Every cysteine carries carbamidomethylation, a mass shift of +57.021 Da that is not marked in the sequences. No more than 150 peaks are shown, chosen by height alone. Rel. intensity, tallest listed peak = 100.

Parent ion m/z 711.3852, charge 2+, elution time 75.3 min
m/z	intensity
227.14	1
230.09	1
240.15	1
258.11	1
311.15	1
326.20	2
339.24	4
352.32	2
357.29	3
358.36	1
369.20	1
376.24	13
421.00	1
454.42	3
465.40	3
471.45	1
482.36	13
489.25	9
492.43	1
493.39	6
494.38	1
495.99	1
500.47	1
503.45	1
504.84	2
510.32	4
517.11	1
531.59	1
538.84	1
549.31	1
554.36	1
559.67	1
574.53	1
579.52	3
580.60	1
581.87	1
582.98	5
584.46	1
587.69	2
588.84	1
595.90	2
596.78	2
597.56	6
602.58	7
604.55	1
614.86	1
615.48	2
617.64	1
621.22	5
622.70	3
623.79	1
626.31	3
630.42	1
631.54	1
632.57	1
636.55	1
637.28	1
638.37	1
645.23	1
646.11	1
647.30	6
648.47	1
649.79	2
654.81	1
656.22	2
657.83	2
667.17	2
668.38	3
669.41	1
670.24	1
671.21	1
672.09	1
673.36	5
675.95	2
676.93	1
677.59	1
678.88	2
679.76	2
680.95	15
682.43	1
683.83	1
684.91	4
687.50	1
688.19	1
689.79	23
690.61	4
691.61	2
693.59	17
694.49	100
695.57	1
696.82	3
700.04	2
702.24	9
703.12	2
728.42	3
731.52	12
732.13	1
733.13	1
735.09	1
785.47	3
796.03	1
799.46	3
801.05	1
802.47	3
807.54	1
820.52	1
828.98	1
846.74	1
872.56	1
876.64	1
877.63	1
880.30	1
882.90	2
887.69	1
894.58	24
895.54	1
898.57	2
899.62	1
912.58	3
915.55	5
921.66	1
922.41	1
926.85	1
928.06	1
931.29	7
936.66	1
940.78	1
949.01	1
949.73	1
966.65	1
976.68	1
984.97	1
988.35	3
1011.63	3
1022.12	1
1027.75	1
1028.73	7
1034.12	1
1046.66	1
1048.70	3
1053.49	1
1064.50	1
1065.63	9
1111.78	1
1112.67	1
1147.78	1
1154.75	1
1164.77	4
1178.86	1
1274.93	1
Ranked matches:
  EQVK(carb)YELLTQK - 90%
Modifications: carbamylation on K4
Calculated mass: 1420.7562 Da
Bonds covered: 7 of 10
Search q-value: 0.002
From protein: Foldase protein PrsA (prsA, P24327)
Precursor neutral mass: 1420.756 Da
Stretches of unproven order: E1-Q2, T9-K11
Annotation:
894.58 → y(7)
376.24 → y(3)
731.52 → y(6)
489.25 → y(4)
1065.63 → y(8)
702.24 → prec-18^2
602.58 → y(5)
1028.73 → b(8)-18
915.55 → b(7)-18
673.36 → b(5)-18
582.98 → y(9)^2
510.32 → b(4)-18
339.24 → b(3)-18
1164.77 → y(9)
802.47 → b(6)-18
1048.70 → y(8)-17
357.29 → b(3)
895.54 → y(7) iso1

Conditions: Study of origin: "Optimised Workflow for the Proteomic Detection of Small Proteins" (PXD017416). Taxonomy: Bacillus subtilis subsp. subtilis str. 168. Protease: trypsin. Fragmented by CID. Low-resolution MS/MS; allow 0.5 m/z on fragment masses.